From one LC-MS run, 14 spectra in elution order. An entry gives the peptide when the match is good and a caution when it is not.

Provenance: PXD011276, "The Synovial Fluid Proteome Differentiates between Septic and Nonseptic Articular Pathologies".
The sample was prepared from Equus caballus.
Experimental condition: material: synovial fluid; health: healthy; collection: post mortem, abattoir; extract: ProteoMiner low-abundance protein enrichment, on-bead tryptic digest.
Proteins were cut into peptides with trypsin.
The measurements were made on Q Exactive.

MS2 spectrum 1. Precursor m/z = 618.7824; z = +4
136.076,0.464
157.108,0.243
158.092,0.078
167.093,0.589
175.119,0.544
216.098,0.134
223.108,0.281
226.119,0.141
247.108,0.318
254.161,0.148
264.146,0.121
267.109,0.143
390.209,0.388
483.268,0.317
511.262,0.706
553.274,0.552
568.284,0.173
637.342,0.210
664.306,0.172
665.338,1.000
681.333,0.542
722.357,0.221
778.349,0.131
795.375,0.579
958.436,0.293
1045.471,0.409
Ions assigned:
y1	175.119
y3	390.209
y4	553.274
y5	681.333
y6	795.375
y7	958.436
b5	568.284
b6	665.338
b7	722.357
y1-H2O	157.108
y1-NH3	158.092
y5-NH3	664.306
y6-NH3	778.349
a6	637.342
internal-SQ	216.098
internal-PGA	226.119
internal-HE	267.109
immonium Y	136.076
Potential peptides: {"(cam)-RPGAEPGHEGSTGHSYNQYSQR": "outside chance", "RPGAEPGHEGSTGH(cam)SYNQYSQR": "outside chance", "RPGAEPGH(cam)EGSTGHSYNQYSQR": "outside chance"}

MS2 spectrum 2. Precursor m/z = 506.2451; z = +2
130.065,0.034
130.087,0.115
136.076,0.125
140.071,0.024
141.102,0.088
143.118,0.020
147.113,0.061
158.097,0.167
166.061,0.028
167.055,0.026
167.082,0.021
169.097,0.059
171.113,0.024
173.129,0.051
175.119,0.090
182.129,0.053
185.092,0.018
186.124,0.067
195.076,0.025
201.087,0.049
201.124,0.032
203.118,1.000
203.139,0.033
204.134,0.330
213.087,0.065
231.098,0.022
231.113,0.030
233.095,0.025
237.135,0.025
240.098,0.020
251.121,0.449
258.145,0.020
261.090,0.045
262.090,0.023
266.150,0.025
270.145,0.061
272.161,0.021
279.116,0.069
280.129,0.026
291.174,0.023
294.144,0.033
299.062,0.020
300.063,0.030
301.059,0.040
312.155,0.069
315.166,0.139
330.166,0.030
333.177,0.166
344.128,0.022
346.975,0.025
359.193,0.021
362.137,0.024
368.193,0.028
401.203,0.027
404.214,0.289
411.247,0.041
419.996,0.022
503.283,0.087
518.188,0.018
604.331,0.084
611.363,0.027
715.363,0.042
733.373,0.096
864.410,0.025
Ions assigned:
y1	147.113
y2	333.177
y3	404.214
y4	503.283
y5	604.331
y6	733.373
y7	864.410
b2	279.116
y1-NH3	130.087
y2-H2O	315.166
y6-H2O	715.363
a2	251.121
internal-TVA	272.161
internal-ETV-H2O	312.155
internal-ETV	330.166
internal-MET-H2O	344.128
internal-MET	362.137
internal-ETVA	401.203
Potential peptides: {"FMETVAE(cam)K": "uncertain", "FMETVAEK(cam)": "outside chance"}

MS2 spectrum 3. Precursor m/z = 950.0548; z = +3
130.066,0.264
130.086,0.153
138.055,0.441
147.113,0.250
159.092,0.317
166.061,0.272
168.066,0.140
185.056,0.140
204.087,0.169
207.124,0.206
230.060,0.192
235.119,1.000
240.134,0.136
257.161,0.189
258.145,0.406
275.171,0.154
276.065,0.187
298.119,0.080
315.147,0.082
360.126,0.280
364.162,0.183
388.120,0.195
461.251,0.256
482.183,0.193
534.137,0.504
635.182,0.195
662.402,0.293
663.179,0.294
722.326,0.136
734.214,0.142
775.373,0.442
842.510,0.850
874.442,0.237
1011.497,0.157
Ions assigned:
y1	147.113
y2	275.171
y3	461.251
y6	775.373
y7	874.442
y8	1011.497
b4	534.137
b5	663.179
b6	734.214
y1-NH3	130.086
y2-H2O	257.161
y2-NH3	258.145
a5	635.182
internal-PHE	364.162
immonium W	159.092
Potential peptides: {"C(cam)DPHEATC(cam)YDDGKTYHVGEQWQK, carrying an aluminium ion in place of three protons (+23.958 Da) at an undetermined site": "uncertain"}

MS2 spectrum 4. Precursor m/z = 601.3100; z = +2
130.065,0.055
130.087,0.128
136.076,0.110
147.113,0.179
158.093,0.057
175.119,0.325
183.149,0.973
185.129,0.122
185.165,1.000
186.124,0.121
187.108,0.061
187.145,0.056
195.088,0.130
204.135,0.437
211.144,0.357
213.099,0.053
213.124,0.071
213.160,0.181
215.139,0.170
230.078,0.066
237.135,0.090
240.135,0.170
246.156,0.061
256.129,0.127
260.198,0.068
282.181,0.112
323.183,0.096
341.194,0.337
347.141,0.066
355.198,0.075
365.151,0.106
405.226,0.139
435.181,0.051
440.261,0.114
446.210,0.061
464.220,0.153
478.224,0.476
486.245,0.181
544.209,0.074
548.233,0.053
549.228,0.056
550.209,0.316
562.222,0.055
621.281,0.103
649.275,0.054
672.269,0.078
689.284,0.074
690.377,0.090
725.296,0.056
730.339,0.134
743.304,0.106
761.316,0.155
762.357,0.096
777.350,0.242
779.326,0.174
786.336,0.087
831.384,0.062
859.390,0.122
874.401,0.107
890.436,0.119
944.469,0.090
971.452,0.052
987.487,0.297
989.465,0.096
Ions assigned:
y1	147.113
y2	204.135
y3	341.194
y4	440.261
y7	779.326
y9	989.465
b2	213.160
b7	762.357
y1-NH3	130.087
y2-H2O	186.124
y2-NH3	187.108
y3-H2O	323.183
y5-NH3	562.222
y7-H2O	761.316
y8-H2O	874.401
y9-H2O	971.452
a2	185.165
internal-PLA	282.181
internal-PLAED(al)	550.209
internal-PLAED(al)V	649.275
Potential peptides: {"LVPLAEDVHGK with an aluminium ion in place of three protons (+23.958 Da); the site is not settled": "probable"}
From protein: Apolipoprotein A-IV (APOA4, F6RZ27)

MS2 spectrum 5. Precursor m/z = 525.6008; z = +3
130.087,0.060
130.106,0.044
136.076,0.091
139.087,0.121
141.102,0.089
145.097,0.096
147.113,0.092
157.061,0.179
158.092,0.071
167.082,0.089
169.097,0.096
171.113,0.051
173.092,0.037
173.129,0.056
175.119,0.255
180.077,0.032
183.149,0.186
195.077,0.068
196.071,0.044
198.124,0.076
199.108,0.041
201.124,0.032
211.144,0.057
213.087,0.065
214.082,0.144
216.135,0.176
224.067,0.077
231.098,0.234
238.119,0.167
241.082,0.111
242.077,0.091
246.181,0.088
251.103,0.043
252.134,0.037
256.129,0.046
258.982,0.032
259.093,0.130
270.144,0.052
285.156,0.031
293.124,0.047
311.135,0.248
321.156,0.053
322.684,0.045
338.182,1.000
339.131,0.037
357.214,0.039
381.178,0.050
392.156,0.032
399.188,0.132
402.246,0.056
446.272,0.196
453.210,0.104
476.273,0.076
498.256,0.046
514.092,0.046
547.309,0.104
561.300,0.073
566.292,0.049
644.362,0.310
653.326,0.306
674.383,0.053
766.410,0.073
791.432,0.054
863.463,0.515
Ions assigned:
y1	175.119
y2	338.182
y3	453.210
y4	566.292
y5	653.326
y6	766.410
y7	863.463
b3	242.077
b4	339.131
y1-NH3	158.092
y2-NH3	321.156
b3-H2O	224.067
b5-H2O	392.156
a3	214.082
a4	311.135
internal-PA-CO	141.102
internal-PA	169.097
internal-IS-CO	173.129
internal-PI-CO	183.149
internal-SK-H2O	198.124
internal-IS	201.124
internal-PI	211.144
internal-SK	216.135
internal-SPA-H2O	238.119
internal-SPA	256.129
immonium Y	136.076
Potential peptides: {"GD(-h2o)SPASSKPISIDYR": "uncertain", "GDS(-h2o)PASSKPISIDYR": "outside chance"}
From protein: Fibronectin (FN1, Q28377)

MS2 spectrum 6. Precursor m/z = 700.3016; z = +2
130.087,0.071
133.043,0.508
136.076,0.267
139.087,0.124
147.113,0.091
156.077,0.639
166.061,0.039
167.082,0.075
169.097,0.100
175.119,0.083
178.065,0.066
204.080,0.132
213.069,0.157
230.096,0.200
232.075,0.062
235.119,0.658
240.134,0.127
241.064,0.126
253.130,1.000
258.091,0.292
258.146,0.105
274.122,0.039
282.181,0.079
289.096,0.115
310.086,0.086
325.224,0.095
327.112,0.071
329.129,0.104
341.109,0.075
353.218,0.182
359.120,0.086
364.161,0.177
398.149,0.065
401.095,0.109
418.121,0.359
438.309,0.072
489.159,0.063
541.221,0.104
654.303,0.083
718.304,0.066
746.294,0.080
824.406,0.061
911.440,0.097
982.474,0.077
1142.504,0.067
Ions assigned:
y1	156.077
y2	253.130
y4	541.221
y5	654.303
y7	824.406
y8	911.440
y9	982.474
y10	1142.504
b2	258.091
b3	418.121
b4	489.159
b7	746.294
y2-H2O	235.119
y3-NH3	364.161
a1	133.043
a2	230.096
a7	718.304
internal-C(cam)A-CO	204.080
internal-C(cam)A	232.075
internal-SGL-H2O	240.134
internal-SGL	258.146
internal-LC(cam)	274.122
internal-C(cam)Q	289.096
internal-PC(cam)A	329.129
Potential peptides: {"C(cam)PC(cam)ASGLLC(cam)QPH": "secure"}
Theoretical neutral mass: 1398.5843 Da; From protein: Dickkopf-related protein 3 (DKK3, F6WE78); Order taken from the database: C1-P2, G6-L7, C9-Q10

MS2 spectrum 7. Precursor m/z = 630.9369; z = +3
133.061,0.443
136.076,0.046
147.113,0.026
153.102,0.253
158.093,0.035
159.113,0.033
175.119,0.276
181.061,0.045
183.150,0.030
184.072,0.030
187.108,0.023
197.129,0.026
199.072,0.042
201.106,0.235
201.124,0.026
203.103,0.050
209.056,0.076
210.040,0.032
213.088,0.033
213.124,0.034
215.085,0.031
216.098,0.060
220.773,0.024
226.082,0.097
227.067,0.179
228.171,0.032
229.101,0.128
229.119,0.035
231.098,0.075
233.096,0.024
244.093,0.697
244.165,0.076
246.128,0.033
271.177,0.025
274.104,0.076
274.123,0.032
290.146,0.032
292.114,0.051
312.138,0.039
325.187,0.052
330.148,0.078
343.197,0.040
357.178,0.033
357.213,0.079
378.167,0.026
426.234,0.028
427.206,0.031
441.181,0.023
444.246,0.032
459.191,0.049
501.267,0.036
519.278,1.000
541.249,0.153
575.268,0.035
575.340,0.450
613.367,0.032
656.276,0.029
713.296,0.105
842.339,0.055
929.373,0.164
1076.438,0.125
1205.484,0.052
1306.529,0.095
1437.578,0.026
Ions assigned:
y1	175.119
y2	290.146
y3	427.206
y4	541.249
y5	656.276
y6	713.296
y7	842.339
y8	929.373
y9	1076.438
y10	1205.484
y11	1306.529
y12	1437.578
b2	244.093
b3	357.178
y1-NH3	158.093
b2-H2O	226.082
b2-NH3	227.067
a2	216.098
internal-SEG	274.104
internal-PMT-H2O	312.138
internal-PMT	330.148
internal-TEF	378.167
internal-PMTE	459.191
Potential peptides: {"DQLPMTEFSEGDNHDR": "secure"}
Theoretical neutral mass: 1889.7850 Da; From protein: Clusterin (CLU, Q29482); Order taken from the database: D1-Q2

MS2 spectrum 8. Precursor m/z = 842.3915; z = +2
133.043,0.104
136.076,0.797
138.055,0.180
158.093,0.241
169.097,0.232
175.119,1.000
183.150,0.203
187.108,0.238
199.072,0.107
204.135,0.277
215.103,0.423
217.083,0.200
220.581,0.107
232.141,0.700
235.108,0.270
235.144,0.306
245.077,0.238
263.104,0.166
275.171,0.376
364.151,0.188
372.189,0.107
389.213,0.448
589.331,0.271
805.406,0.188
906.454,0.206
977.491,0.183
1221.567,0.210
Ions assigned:
y2	204.135
y3	275.171
y4	389.213
y6	589.331
y8	805.406
y9	906.454
y10	977.491
y12	1221.567
b2	215.103
y4-NH3	372.189
a2	187.108
internal-DFT	364.151
Potential peptides: {"VDFTDEATSESLNAGK": "secure"}
Theoretical neutral mass: 1682.7635 Da; From protein: Cartilage intermediate layer protein (CILP, F7C2J3); Order taken from the database: V1-D2, F3-T4, D5-E6, S9-E10, S11-L12, G15-K16

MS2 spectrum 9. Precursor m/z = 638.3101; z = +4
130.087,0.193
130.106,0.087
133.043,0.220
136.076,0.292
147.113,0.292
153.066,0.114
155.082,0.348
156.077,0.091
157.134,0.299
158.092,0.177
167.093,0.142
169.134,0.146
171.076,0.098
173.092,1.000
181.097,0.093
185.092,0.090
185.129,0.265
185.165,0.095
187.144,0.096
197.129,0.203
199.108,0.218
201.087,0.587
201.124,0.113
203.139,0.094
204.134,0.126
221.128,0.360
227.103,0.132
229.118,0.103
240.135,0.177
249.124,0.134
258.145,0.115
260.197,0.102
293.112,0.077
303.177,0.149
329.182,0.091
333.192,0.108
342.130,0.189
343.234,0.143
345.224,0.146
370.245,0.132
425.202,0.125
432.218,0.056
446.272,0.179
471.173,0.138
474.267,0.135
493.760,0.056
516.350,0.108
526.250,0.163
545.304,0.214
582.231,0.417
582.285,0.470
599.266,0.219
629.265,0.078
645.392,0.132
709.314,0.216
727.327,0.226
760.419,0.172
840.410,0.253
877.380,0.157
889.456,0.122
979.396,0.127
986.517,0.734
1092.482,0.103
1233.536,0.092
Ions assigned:
y1	147.113
y5	516.350
y6	645.392
y7	760.419
y8	889.456
y9	986.517
y9²⁺	493.760
b7	877.380
y1-NH3	130.087
Potential peptides: {"MPSWFDLM(ox)GLSPDAPEDEAGIKK": "uncertain", "MPSWFDLMGLSP(ox)DAPEDEAGIKK": "outside chance", "MPSW(ox)FDLMGLSPDAPEDEAGIKK": "outside chance", "M(ox)PSWFDLMGLSPDAPEDEAGIKK": "outside chance"}

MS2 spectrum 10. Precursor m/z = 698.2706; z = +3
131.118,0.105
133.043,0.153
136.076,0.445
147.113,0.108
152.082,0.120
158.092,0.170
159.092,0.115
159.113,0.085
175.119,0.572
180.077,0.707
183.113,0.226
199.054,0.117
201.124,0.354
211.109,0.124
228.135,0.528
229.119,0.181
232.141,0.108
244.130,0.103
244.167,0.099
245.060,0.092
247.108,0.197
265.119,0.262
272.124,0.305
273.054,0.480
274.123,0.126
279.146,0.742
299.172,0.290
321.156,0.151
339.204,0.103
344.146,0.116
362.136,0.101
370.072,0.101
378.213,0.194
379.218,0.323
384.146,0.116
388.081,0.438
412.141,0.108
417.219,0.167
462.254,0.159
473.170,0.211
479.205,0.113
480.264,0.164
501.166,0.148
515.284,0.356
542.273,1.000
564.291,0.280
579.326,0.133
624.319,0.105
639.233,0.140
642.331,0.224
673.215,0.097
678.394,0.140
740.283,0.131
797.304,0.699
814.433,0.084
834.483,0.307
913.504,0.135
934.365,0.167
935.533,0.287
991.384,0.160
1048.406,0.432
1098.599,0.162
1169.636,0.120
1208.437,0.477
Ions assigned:
y1	175.119
y2	232.141
y4	479.205
y5	639.233
y6	740.283
y7	797.304
y8	934.365
y9	991.384
y10	1048.406
y11	1208.437
b2	273.054
b3	388.081
b4	501.166
b6	673.215
y1-NH3	158.092
b3-H2O	370.072
a2	245.060
a4	473.170
internal-DGV	272.124
internal-DLD	344.146
internal-C(cam)GGH	412.141
immonium C(cam)	133.043
Potential peptides: {"C(pyrocam)EDLDGVIC(cam)GGHGTC(cam)SC(cam)GR": "favoured"}

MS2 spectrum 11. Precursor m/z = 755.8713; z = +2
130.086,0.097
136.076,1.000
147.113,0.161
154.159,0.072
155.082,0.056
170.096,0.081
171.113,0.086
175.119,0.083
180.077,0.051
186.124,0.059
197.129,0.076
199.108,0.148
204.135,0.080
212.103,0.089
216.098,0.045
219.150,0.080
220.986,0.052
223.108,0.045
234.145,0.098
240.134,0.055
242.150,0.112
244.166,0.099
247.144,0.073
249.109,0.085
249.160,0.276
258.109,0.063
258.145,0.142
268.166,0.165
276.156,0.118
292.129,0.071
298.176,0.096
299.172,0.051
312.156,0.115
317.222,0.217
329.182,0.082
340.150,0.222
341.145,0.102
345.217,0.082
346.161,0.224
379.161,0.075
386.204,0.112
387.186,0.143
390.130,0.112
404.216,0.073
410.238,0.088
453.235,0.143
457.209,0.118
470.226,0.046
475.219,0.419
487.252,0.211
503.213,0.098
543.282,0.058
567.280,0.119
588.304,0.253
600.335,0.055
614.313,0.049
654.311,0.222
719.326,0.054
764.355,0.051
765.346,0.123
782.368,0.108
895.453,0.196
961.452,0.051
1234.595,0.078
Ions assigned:
y1	147.113
y2	276.156
y3	404.216
y4	567.280
y5	654.311
y6	782.368
y7	895.453
y10	1234.595
b4	503.213
y1-NH3	130.086
y2-H2O	258.145
y3-H2O	386.204
y3-NH3	387.186
y6-H2O	764.355
y6-NH3	765.346
a2	249.160
a4	475.219
internal-LQS	329.182
internal-D(-h2o)EL	340.150
internal-QSY	379.161
internal-YD(-h2o)E	390.130
internal-D(-h2o)ELL	453.235
immonium Y	136.076
Potential peptides: {"LYD(-h2o)ELLQSYQEK": "favoured", "LYDE(-h2o)LLQSYQEK": "outside chance"}
From protein: Clusterin (CLU, Q29482)

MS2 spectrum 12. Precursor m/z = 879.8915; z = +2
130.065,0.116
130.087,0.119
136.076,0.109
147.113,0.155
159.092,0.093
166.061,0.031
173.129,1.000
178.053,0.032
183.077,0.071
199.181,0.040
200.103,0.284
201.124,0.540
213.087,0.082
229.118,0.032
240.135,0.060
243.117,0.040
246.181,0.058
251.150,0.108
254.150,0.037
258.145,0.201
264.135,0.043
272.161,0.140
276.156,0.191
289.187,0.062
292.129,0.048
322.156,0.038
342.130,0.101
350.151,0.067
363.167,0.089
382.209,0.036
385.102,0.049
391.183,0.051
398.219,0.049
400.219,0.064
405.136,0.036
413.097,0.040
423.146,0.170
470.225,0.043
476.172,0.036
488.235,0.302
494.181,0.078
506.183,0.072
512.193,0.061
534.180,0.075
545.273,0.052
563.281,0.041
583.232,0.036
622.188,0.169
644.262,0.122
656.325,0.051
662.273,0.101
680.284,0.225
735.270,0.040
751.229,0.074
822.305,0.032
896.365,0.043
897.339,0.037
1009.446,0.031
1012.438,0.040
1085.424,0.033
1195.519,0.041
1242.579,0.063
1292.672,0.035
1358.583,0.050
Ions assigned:
y1	147.113
y2	276.156
y4	512.193
y5	583.232
y6	680.284
y8	897.339
b2	201.124
b3	272.161
b4	400.219
b5	563.281
y1-NH3	130.087
y2-H2O	258.145
y4-H2O	494.181
y6-H2O	662.273
y7-H2O	822.305
b3-H2O	254.150
b4-H2O	382.209
b5-H2O	545.273
a2	173.129
internal-AQ	200.103
internal-QY-CO	264.135
internal-QY	292.129
internal-YW-CO	322.156
internal-YW	350.151
internal-AQY	363.167
internal-PAPD(al)	405.136
internal-PAPD(al)E	534.180
immonium Y	136.076
immonium W	159.092
Potential peptides: {"SIAQYWLGC(cam)PAPDEK with an aluminium ion in place of three protons (+23.958 Da) (unlocalised)": "probable"}
From protein: Vitronectin (VTN, F6V881)

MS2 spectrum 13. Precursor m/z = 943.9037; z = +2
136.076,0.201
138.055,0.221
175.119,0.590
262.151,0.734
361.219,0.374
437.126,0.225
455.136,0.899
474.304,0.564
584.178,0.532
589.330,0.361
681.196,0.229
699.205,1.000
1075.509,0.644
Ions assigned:
y1	175.119
y2	262.151
y3	361.219
y4	474.304
y5	589.330
y9	1075.509
b4	455.136
b5	584.178
b6	699.205
b4-H2O	437.126
b6-H2O	681.196
Potential peptides: {"SDLDEDIMPEEDIVSR with an aluminium ion in place of three protons (+23.958 Da) (unlocalised)": "probable"}
From protein: Complement C3 (C3, A0A9L0RG95)

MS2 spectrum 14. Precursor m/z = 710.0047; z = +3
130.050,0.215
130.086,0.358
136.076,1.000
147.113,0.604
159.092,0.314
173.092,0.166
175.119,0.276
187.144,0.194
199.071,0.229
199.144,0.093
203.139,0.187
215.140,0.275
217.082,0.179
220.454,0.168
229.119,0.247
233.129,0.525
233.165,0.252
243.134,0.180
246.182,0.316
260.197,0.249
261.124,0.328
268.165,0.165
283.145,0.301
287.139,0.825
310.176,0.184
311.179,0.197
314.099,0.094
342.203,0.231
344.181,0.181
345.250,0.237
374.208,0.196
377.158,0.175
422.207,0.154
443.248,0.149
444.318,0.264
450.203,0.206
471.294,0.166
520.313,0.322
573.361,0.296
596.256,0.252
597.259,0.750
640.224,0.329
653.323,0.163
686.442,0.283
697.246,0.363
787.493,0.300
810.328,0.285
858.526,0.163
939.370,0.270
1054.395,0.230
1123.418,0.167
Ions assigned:
y1	147.113
y2	246.182
y3	345.250
y4	444.318
y5	573.361
y6	686.442
y7	787.493
y8	858.526
b5	640.224
b6	697.246
b7	810.328
b8	939.370
b9	1054.395
y1-NH3	130.086
b10-H2O	1123.418
internal-LEV	342.203
internal-TLE	344.181
internal-TLEV	443.248
Potential peptides: {"C(pyrocam)EVMHGIEDSEATLEVVVK": "favoured"}